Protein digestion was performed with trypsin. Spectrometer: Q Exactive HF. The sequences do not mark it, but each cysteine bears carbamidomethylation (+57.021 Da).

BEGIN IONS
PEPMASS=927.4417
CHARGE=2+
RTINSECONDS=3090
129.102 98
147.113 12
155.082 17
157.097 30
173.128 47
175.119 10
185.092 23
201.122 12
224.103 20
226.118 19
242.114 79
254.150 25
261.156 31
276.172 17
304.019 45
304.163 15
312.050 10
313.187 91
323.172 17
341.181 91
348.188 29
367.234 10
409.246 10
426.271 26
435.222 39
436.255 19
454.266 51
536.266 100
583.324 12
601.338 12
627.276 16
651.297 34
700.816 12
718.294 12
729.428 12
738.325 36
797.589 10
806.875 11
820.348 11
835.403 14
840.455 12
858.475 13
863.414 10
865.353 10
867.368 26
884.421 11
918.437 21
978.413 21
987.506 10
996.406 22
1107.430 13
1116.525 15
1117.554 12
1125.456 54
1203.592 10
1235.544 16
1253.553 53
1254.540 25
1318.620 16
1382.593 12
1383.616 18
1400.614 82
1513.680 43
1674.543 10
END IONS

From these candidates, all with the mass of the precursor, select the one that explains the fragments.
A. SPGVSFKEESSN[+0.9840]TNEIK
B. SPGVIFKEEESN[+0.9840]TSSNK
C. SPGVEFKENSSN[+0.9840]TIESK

Candidate B.

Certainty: 99%
Explained peaks:
y1-H2O	129.102
y1	147.113
internal PG	155.082
a2	157.097
b2	185.092
b3-H2O	224.103
b3	242.114
internal PGV	254.150
y2	261.156
internal FK	276.172
a4	313.187
b4-H2O	323.172
b4	341.181
y3	348.188
internal PGVI	367.234
a5	426.271
y4	435.222
b5-H2O	436.255
b5	454.266
y5	536.266
b6-H2O	583.324
b6	601.338
y11++	627.276
y6	651.297
y12++	700.816
b7	729.428
y7	738.325
y14++	806.875
y15++	835.403
b8-H2O	840.455
b8	858.475
y8	867.368
parent-H2O++	918.437
y9-H2O	978.413
b9	987.506
y9	996.406
y10-H2O	1107.430
y10	1125.456
b11	1203.592
y11-H2O	1235.544
y11	1253.553
b12	1318.620
y12-H2O	1382.593
y12-NH3	1383.616
y12	1400.614
y13	1513.680